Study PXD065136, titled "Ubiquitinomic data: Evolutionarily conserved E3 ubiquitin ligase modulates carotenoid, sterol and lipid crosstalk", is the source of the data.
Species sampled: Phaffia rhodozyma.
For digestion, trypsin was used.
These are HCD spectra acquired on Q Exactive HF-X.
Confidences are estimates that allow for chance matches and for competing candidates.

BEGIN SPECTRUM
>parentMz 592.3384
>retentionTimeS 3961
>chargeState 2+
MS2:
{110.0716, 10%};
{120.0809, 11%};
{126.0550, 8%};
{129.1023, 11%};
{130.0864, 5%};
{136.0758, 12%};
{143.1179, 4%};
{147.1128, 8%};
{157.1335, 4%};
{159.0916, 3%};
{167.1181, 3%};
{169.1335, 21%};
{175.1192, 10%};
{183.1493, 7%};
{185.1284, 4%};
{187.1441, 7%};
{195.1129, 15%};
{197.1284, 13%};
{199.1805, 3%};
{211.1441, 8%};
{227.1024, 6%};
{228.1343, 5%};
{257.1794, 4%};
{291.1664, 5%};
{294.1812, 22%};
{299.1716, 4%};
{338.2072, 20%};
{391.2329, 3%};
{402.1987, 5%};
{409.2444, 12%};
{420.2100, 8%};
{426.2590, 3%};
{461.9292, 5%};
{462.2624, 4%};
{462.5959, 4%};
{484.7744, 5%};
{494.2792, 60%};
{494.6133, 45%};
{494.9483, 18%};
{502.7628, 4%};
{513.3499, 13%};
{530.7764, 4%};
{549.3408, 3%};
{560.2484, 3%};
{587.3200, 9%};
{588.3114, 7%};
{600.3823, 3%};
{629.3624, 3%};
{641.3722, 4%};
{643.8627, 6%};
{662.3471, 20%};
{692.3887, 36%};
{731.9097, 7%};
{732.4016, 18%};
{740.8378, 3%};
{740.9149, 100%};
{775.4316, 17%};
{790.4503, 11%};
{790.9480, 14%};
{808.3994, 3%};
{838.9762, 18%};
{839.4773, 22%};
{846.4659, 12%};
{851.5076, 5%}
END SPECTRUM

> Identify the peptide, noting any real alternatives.
[Gln->pyro-Glu]-QLLALK[GG]EGSK
Confidence: 0.99
Next best: -

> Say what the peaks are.
- 129.1023: y1-H2O
- 130.0864: y1-NH3
- 147.1128: y1
- 197.1284: a2
- 291.1664: y3
- 338.2072: b3
- 391.2329: b4-H2O
- 402.1987: y4-H2O
- 409.2444: b4
- 420.2100: y4
- 662.3471: y5
- 775.4316: y6
- 846.4659: y7

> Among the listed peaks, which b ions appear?
b3 and b4.

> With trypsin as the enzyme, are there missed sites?
Missed sites: 0.

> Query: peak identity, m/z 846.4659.
m/z 846.4659 is labelled y7, which refers to the last 7 residues (ALKEGSK), charge 1+.